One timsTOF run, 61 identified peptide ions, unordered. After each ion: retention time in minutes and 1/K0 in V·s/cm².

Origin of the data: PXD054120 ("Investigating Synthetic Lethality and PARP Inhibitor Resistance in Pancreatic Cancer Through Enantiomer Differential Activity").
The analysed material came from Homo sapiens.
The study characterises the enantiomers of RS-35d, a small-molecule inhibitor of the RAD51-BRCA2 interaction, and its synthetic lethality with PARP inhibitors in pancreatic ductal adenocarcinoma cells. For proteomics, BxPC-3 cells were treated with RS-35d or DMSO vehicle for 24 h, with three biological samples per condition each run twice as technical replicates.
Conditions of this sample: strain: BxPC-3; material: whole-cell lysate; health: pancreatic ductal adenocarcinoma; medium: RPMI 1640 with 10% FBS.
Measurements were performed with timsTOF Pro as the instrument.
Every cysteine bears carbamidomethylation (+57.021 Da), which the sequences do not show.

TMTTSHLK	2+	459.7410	7.9	0.820
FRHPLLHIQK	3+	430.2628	17.2	0.765
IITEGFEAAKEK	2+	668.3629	22.4	1.016
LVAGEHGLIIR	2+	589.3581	25.8	0.945
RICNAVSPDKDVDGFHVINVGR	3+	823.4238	30.2	0.966
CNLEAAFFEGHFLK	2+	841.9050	44.2	1.163
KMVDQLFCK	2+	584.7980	26.0	0.898
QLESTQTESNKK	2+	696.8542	7.4	0.998
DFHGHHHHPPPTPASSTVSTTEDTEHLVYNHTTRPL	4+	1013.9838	26.6	1.209
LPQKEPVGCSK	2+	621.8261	13.0	0.911
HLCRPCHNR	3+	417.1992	5.6	0.751
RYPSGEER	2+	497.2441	10.1	0.855
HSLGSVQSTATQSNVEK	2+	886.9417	17.1	1.086
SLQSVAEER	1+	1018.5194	19.0	1.192
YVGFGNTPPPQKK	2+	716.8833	19.0	0.985
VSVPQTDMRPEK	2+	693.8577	20.4	0.988
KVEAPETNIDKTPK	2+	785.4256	16.2	1.088
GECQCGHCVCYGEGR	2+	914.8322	14.3	1.071
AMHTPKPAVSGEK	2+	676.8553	12.9	0.951
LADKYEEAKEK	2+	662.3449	11.3	0.985
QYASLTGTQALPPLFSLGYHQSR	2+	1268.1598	46.7	1.346
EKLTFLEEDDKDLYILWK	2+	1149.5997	47.4	1.263
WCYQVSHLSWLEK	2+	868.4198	39.1	1.144
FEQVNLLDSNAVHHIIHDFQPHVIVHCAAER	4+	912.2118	42.7	1.106
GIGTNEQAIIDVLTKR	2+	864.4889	42.6	1.133
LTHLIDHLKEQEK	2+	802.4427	19.7	1.076
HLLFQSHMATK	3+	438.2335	19.5	0.771
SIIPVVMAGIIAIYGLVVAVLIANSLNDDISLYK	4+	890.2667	59.1	1.148
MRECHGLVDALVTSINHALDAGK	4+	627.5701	48.4	0.958
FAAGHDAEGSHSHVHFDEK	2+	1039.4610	14.5	1.155
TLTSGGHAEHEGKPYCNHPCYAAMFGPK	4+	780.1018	22.7	1.045
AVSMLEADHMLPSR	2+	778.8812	33.3	1.071
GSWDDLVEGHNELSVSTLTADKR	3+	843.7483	39.6	1.083
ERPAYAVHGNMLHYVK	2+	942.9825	22.7	1.148
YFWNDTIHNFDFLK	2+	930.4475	50.7	1.166
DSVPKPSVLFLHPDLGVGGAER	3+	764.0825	41.3	1.033
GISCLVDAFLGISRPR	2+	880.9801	53.7	1.179
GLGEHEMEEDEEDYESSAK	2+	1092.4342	25.6	1.166
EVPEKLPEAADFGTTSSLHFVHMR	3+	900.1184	37.4	1.153
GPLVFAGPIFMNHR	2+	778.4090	42.7	1.048
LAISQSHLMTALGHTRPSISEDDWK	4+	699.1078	36.2	0.926
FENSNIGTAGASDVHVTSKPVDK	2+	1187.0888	23.1	1.224
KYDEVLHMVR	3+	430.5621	24.9	0.787
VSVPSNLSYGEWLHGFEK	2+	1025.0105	43.8	1.250
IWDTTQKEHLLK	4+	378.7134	23.2	0.739
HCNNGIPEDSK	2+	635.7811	11.5	0.933
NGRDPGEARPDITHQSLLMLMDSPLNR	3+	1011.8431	42.4	1.023
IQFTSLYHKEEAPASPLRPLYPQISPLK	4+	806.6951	40.4	1.053
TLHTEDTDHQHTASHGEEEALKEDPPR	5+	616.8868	16.1	0.904
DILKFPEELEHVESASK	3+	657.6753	40.2	0.913
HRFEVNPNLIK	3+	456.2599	24.6	0.803
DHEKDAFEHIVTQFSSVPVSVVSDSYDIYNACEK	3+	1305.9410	54.0	1.108
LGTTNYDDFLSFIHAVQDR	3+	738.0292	52.0	0.987
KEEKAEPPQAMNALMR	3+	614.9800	24.2	0.815
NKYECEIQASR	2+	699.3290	16.3	0.961
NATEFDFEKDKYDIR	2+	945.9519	29.4	1.143
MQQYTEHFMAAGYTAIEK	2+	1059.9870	34.5	1.212
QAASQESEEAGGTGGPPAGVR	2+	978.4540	18.7	1.099
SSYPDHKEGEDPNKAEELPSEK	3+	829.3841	17.3	0.925
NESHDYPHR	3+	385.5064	9.8	0.685
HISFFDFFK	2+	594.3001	48.9	0.930